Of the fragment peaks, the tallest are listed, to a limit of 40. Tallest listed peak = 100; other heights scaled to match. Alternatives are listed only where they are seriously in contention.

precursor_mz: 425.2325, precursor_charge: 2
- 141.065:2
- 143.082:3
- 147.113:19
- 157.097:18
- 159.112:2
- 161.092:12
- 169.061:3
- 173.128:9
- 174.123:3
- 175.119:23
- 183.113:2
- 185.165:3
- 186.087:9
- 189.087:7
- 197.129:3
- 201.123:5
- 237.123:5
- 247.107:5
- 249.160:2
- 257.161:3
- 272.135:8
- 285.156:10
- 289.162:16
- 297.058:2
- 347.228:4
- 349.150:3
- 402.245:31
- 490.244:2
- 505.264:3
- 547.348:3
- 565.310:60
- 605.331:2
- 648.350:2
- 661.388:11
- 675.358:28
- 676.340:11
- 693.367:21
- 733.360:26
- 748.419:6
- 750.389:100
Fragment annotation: b2 157.10, y1 175.12, int GQ 186.09, a3 257.16, y2-NH3 272.14, b3 285.16, y2 289.16, int GQY 349.15, y3 402.25, y4 565.31, y5-NH3 676.34, y5 693.37, y6-NH3 733.36, y6 750.39
Potential peptides:
1) VGQYLNR | 0.99
Mods: none | Monoisotopic mass: 848.4505 Da | Precursor mass error: -0.0 ppm | Matched intensity: 70% | Cleavages seen: 6 of 6 | Organism: Caenorhabditis elegans | Precursor neutral mass: 848.450 Da | Order not shown by the fragments: none

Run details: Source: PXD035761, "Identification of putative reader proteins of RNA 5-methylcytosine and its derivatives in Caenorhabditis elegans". Organism(s): Caenorhabditis elegans. Sample conditions: material: whole worm lysate, RNA bait pulldown; time: gravid adult; medium: NGM plates with E. coli HB101. Proteolytic enzyme: trypsin. What were the spectra measured on? Q Exactive. Multiply charged fragments may be listed at their singly charged m/z, since the data were charge-deconvoluted.